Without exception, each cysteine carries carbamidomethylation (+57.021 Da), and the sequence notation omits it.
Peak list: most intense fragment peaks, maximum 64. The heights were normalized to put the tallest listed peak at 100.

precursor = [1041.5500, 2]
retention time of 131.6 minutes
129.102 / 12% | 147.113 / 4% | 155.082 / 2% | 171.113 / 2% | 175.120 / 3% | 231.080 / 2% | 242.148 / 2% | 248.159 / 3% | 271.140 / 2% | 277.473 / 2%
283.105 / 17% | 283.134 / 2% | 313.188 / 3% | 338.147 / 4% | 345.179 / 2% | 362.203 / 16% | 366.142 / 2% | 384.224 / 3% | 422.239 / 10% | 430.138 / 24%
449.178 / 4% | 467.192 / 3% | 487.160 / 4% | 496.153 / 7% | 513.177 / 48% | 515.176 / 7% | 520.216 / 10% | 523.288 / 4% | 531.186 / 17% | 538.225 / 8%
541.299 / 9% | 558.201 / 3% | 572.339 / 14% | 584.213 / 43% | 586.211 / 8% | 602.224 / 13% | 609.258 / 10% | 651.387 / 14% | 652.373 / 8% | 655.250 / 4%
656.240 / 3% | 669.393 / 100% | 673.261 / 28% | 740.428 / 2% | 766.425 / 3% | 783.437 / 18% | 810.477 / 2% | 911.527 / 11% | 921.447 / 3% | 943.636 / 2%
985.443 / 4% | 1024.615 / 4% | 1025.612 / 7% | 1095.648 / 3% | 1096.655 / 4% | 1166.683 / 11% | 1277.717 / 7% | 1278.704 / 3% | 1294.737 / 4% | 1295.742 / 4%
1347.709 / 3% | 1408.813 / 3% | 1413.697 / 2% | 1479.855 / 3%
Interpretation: QGNMTAALQ(+0.98)AALKNPPINTK (99%)
Mods: deamidation on Q9 | Share of listed intensity explained: 47% | Bonds covered: 13 of 19 | Source protein: Actin-related protein 2/3 complex subunit 5 (ARPC5, O15511) | Protein's organism: Homo sapiens | Neutral mass: 2081.085 Da | Order not shown by the fragments: Q1-A6, P16-I17
Annotated peaks:
129.102 / 12% "y1-18" | 147.113 / 4% "y1" | 155.082 / 2% "unassigned" | 171.113 / 2% "unassigned" | 175.120 / 3% "unassigned" | 231.080 / 2% "unassigned" | 242.148 / 2% "unassigned" | 248.159 / 3% "y2" | 271.140 / 2% "unassigned" | 277.473 / 2% "unassigned"
283.105 / 17% "b3-17" | 283.134 / 2% "unassigned" | 313.188 / 3% "unassigned" | 338.147 / 4% "unassigned" | 345.179 / 2% "y3-17" | 362.203 / 16% "y3" | 366.142 / 2% "unassigned" | 384.224 / 3% "unassigned" | 422.239 / 10% "int(NPPI)" | 430.138 / 24% "unassigned"
449.178 / 4% "unassigned" | 467.192 / 3% "unassigned" | 487.160 / 4% "unassigned" | 496.153 / 7% "unassigned" | 513.177 / 48% "unassigned" | 515.176 / 7% "unassigned" | 520.216 / 10% "unassigned" | 523.288 / 4% "int(PPINT)" | 531.186 / 17% "unassigned" | 538.225 / 8% "unassigned"
541.299 / 9% "unassigned" | 558.201 / 3% "unassigned" | 572.339 / 14% "y5" | 584.213 / 43% "unassigned" | 586.211 / 8% "unassigned" | 602.224 / 13% "unassigned" | 609.258 / 10% "unassigned" | 651.387 / 14% "y6-18" | 652.373 / 8% "y6-17" | 655.250 / 4% "unassigned"
656.240 / 3% "unassigned" | 669.393 / 100% "y6" | 673.261 / 28% "unassigned" | 740.428 / 2% "y14(2+)" | 766.425 / 3% "unassigned" | 783.437 / 18% "y7" | 810.477 / 2% "unassigned" | 911.527 / 11% "y8" | 921.447 / 3% "unassigned" | 943.636 / 2% "unassigned"
985.443 / 4% "unassigned" | 1024.615 / 4% "y9" | 1025.612 / 7% "unassigned" | 1095.648 / 3% "y10" | 1096.655 / 4% "unassigned" | 1166.683 / 11% "y11" | 1277.717 / 7% "y12-18" | 1278.704 / 3% "y12-17" | 1294.737 / 4% "unassigned" | 1295.742 / 4% "y12"
1347.709 / 3% "unassigned" | 1408.813 / 3% "y13" | 1413.697 / 2% "b14" | 1479.855 / 3% "y14"

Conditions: The sample was taken from Homo sapiens. Sample conditions: strain: HUVEC (primary human umbilical vein endothelial cells); material: endothelial cells; treatment: interleukin 1-beta; extract: nuclear protein fraction; method: label-free DDA, Q Exactive. The protease used was trypsin. Fragmented using HCD.